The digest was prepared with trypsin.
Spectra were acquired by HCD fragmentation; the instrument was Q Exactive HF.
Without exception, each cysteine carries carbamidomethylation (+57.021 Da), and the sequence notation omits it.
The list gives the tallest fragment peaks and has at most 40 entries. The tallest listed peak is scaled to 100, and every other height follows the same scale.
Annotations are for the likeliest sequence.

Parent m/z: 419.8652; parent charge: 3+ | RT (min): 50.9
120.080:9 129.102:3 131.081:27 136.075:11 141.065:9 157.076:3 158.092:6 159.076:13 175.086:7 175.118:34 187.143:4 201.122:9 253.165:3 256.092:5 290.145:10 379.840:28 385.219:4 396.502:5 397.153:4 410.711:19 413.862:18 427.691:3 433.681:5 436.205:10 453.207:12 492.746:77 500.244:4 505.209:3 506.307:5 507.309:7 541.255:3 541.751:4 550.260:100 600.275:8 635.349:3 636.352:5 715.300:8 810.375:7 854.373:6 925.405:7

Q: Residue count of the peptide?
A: A total of 10 residues.

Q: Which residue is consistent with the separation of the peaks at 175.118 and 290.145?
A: The residue mass of aspartate (D) is 115.027, which matches the gap of 115.027.

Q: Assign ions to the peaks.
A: 175.12 [y1 +R] | 290.15 [y2 +D] | 453.21 [y3 +Y] | 600.28 [y4 +F] | 715.30 [y5 +D] | 436.21 [y6²⁺ +R] | 492.75 [y7²⁺ +L] | 550.26 [y8²⁺ +D] | 159.08 [b2 +GT] | 158.09 [y1-NH3] | 854.37 [y6-NH3] | 427.69 [y6-NH3²⁺] | 541.26 [y8-H2O²⁺] | 541.75 [y8-NH3²⁺] | 141.07 [b2-H2O] | 256.09 [b3-H2O] | 131.08 [a2] | 413.86 [parent-H2O³⁺] | 385.22 [internal-DLR] | 500.24 [internal-DLRD] | 120.08 [imm F] | 136.08 [imm Y]

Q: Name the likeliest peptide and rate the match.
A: GTDLRDFYDR (99%)

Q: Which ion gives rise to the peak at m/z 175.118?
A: m/z 175.118 is assigned as y1, that is, the last residue (R), charge 1+.

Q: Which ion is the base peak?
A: Ion y8²⁺ is the peak at m/z 550.260: the last 8 residues (DLRDFYDR), charge 2+.